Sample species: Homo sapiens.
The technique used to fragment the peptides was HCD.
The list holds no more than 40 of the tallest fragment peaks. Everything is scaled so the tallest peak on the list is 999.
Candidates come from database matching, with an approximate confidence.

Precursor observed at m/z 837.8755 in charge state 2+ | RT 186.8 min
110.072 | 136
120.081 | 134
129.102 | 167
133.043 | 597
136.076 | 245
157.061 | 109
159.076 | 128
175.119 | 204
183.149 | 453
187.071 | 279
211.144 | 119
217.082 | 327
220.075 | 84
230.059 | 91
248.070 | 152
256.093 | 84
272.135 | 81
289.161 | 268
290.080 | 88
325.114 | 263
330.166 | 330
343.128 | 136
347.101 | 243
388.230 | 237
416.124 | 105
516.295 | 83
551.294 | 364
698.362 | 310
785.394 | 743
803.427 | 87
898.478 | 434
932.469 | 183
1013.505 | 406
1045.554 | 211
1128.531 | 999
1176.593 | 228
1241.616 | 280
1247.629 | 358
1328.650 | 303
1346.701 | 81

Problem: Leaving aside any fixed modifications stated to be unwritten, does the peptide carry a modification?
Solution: Yes, the peptide is modified: carbamidomethylation on C3.

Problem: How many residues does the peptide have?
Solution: 14 residues in total.

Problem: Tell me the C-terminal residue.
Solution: R = arginine.

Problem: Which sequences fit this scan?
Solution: GEC[Carbamidomethyl]SIDDLSFYVNR
Confidence: firm, 99%

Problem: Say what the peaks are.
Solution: y1 at 175.119; y2 at 289.161; y3 at 388.230; y4 at 551.294; y5 at 698.362; y6 at 785.394; y7 at 898.478; y8 at 1013.505; y9 at 1128.531; y10 at 1241.616; y11 at 1328.650; b2 at 187.071; b3 at 347.101; y2-NH3 at 272.135; b4-H2O at 416.124; a2 at 159.076; int C[Carbamidomethyl]S-CO at 220.075; int C[Carbamidomethyl]S-H2O at 230.059; int C[Carbamidomethyl]S at 248.070; int EC[Carbamidomethyl] at 290.080; imm(F) at 120.081; imm(C(cam)) at 133.043; imm(Y) at 136.076